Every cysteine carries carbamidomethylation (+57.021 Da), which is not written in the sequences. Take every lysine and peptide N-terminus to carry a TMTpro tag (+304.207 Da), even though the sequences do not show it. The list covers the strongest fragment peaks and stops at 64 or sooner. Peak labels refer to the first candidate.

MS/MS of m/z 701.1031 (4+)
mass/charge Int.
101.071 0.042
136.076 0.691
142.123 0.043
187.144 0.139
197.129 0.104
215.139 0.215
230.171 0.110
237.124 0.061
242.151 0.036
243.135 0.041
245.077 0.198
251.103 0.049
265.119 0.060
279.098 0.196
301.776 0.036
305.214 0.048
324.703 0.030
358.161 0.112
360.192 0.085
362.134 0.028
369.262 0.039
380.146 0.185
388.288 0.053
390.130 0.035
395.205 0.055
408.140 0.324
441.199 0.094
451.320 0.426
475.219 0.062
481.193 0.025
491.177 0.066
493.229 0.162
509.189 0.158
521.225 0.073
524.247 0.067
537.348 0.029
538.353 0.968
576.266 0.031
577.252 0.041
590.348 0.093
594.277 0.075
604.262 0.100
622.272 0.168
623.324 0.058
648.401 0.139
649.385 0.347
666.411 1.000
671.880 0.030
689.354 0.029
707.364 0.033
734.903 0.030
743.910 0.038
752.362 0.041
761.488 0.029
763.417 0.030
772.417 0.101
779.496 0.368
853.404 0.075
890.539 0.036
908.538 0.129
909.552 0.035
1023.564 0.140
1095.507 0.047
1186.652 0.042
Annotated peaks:
m/z 395.205: y3 +YGR
m/z 524.247: y4 +E
m/z 752.362: y6 +EV
m/z 853.404: y7 +T
m/z 1095.507: y10 +GGQ
m/z 369.262: b1^2 +K
m/z 590.348: b5^2
m/z 671.880: b6^2 +Y
m/z 743.910: b8^2 +GS
m/z 772.417: b9^2 +G
m/z 734.903: b8-H2O^2
m/z 763.417: b9-H2O^2
m/z 101.071: imm(Q)
m/z 136.076: imm(Y)
m/z 305.214: cleaved tag
What it could be:
- KPESEYGSGYGGQTEVEYGR, almost certain, 99%
Elemental formula: C110[13C]14H187N27[15N]4O42
Monoisotopic mass: 2800.3801 Da
Mass error: +1.1 ppm
Intensity explained: 17%
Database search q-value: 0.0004
Species: Arabidopsis thaliana
Observed mass: 2800.383 Da
Residues the ladder does not order: P2-E5, G7-S8, G11-Q13, E15-V16, Y18-R20

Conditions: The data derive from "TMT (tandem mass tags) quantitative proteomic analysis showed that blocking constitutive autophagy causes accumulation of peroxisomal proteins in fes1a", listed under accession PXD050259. Sampled organism(s): Arabidopsis thaliana. Digestion protease: trypsin. Instrument: Q Exactive HF, HCD.